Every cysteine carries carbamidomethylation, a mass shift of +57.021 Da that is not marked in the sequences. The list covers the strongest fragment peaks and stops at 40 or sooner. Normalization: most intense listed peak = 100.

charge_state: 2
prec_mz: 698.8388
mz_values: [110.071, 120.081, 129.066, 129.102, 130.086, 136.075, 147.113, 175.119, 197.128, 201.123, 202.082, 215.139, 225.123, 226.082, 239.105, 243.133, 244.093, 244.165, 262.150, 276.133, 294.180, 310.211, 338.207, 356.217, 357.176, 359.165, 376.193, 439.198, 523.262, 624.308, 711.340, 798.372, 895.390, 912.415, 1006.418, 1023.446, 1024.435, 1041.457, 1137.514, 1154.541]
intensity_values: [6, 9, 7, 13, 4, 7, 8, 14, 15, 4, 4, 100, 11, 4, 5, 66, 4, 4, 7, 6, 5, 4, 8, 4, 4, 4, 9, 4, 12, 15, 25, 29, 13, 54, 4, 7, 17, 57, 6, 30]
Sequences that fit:
1. EIIENSSTFNSR, 99%
Explained intensity: 84%; Backbone bonds with an ion: 10 of 11; Observed mass: 1395.663 Da; Residues the ladder does not order: E1-I2
Fragment ions:
120.081 → imm(F)
175.119 → y1
202.082 → int(NS)
215.139 → a2
225.123 → b2-H2O
226.082 → int(EN-H2O)
243.133 → b2
244.093 → int(EN)
262.150 → y2
338.207 → b3-H2O
356.217 → b3
357.176 → int(IEN)
359.165 → y3-NH3
376.193 → y3
523.262 → y4
624.308 → y5
711.340 → y6
798.372 → y7
895.390 → y8-NH3
912.415 → y8
1023.446 → y9-H2O
1024.435 → y9-NH3
1041.457 → y9
1137.514 → y10-NH3
1154.541 → y10

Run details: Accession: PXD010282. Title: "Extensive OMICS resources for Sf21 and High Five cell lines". Species listed for the study: Spodoptera frugiperda and Trichoplusia ni. Conditions of this sample: strain: Sf21; material: cells; extract: tryptic peptides, high pH reversed-phase prefractionated; method: MaxQuant Andromeda peak list, HCD FTMS. Enzyme used for proteolysis: trypsin. Multiply charged fragments may be listed at their singly charged m/z, since the data were charge-deconvoluted.